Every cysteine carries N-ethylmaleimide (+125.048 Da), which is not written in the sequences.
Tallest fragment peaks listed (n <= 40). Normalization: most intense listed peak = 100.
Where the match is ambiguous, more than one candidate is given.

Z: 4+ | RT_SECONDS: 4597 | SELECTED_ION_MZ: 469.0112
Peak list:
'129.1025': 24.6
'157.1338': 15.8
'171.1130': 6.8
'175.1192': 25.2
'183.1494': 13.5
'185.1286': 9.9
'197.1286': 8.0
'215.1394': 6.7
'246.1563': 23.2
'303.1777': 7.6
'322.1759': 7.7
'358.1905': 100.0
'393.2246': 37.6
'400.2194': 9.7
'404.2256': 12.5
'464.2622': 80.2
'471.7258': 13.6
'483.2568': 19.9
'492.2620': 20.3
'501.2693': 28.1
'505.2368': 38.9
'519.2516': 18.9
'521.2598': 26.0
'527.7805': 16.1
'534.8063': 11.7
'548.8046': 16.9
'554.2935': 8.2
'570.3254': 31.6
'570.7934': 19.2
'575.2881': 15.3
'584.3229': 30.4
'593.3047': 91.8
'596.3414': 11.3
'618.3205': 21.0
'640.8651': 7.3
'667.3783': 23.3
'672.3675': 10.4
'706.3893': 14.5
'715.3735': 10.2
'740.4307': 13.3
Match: KAAETPGKEAIAIEAFAR, probability 0.99
Modified residues: none | Calculated mass: 1872.0105 Da | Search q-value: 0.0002 | Measured neutral mass: 1872.016 Da | Stretches of unproven order: K1-E4, P6-A10
Fragment annotation: 157.1338 AI-CO internal, 175.1192 y1, 185.1286 AI internal, 246.1563 y2, 393.2246 y3, 400.2194 b4, 464.2622 y4, 483.2568 b5-H2O, 492.2620 b10^2, 501.2693 b5, 548.8046 b11^2, 584.3229 b12^2, 593.3047 y5, 596.3414 PGKEAI internal, 640.8651 b13^2, 706.3893 y6

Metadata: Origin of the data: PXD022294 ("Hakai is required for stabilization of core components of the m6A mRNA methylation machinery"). The sample material stems from Drosophila melanogaster. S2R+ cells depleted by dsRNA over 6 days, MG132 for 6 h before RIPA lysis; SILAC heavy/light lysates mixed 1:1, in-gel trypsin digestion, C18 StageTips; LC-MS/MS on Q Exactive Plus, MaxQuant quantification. The sample: strain: S2R+; material: cells; silac mix: Hakai knockdown (heavy) vs lacZ control knockdown (light), forward. The proteins were cleaved with trypsin. Setup: Q Exactive Plus, HCD.